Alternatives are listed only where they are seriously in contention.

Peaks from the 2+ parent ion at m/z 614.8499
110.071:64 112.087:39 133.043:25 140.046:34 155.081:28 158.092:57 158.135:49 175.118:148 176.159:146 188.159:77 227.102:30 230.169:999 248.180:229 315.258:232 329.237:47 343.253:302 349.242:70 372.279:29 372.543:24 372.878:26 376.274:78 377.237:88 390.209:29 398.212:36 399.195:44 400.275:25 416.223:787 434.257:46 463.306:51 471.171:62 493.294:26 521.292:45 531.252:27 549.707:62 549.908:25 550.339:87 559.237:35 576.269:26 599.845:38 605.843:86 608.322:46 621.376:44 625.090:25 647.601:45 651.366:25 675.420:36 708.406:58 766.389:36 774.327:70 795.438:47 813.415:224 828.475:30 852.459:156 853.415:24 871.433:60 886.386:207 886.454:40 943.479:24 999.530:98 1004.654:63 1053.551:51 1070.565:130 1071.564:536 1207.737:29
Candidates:
  (tmt)-FGSSASSK(tmt) (confidence 99%)
Mods: a TMT 6/10/11-plex tag on the N-terminus and a TMT 6/10/11-plex tag on K8 | Theoretical neutral mass: 1227.6865 Da | Explained intensity: 31% | Bonds covered: 7 of 7 | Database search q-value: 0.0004 | Source protein: CUB domain-containing protein (NEMVEDRAFT_v1g232647, A7S3L6) | Location: 205-212 | Order not shown by the fragments: none
Assigned peaks: {"y1+": 376.274, "y2+": 463.306, "y3+": 550.339, "y4+": 621.376, "y5+": 708.406, "y6+": 795.438, "y7+": 852.459, "b1+": 377.237, "b2+": 434.257, "b3+": 521.292, "b4+": 608.322, "b6+": 766.389, "b7+": 853.415, "a1+": 349.242, "a3+": 493.294, "p-H2O++": 605.843, "whole tag": 230.169}

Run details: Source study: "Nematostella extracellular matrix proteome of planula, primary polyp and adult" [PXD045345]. Derived from Nematostella vectensis. Sample details: material: decellularized mesoglea (extracellular matrix). The protease used was trypsin. Instrument | Q Exactive.